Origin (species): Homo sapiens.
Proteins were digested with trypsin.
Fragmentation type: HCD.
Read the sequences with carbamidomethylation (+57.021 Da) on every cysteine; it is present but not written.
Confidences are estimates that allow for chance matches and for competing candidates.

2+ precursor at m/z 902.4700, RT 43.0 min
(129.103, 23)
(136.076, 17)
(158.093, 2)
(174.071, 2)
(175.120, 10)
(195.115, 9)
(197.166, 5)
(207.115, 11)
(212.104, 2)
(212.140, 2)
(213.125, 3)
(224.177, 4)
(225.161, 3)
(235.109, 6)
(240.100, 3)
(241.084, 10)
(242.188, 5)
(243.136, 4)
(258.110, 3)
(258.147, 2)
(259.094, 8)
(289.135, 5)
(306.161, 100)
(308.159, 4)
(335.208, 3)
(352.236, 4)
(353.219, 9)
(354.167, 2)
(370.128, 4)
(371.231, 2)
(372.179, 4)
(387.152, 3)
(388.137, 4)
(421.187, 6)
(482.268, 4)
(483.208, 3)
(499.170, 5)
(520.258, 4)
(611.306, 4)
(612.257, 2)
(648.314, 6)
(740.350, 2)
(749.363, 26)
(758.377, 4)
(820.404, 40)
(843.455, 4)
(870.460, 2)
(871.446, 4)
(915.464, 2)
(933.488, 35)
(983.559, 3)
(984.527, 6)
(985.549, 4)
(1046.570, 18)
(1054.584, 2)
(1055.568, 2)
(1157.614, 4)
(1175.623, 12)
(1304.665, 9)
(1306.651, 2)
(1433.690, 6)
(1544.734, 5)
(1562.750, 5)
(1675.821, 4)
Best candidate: KLQ[Deamidated]EEELLATQVDMR (98%)
Formula: C76H130N20O28S; Calculated monoisotopic mass: 1802.9084 Da; Share of listed intensity explained: 75%; Protein's organism: Homo sapiens
Matched peaks:
* 175.120 = y1
* 306.161 = y2
* 421.187 = y3
* 520.258 = y4
* 648.314 = y5
* 749.363 = y6
* 820.404 = y7
* 933.488 = y8
* 1046.570 = y9
* 1175.623 = y10
* 1304.665 = y11
* 1433.690 = y12
* 1562.750 = y13
* 1675.821 = y14
* 242.188 = b2
* 371.231 = b3
* 871.446 = b7
* 984.527 = b8
* 1055.568 = b9
* 158.093 = y1-NH3
* 289.135 = y2-NH3
* 915.464 = y8-H2O
* 1157.614 = y10-H2O
* 1544.734 = y13-H2O
* 224.177 = b2-H2O
* 225.161 = b2-NH3
* 353.219 = b3-H2O
* 482.268 = b4-H2O
* 611.306 = b5-H2O
* 740.350 = b6-H2O
* 843.455 = a7
* 241.084 = Q[Deamidated]E-H2O internal
* 243.136 = LQ[Deamidated] internal
* 259.094 = Q[Deamidated]E internal
* 354.167 = LQ[Deamidated]E-H2O internal
* 370.128 = Q[Deamidated]EE-H2O internal
* 372.179 = LQ[Deamidated]E internal
* 388.137 = Q[Deamidated]EE internal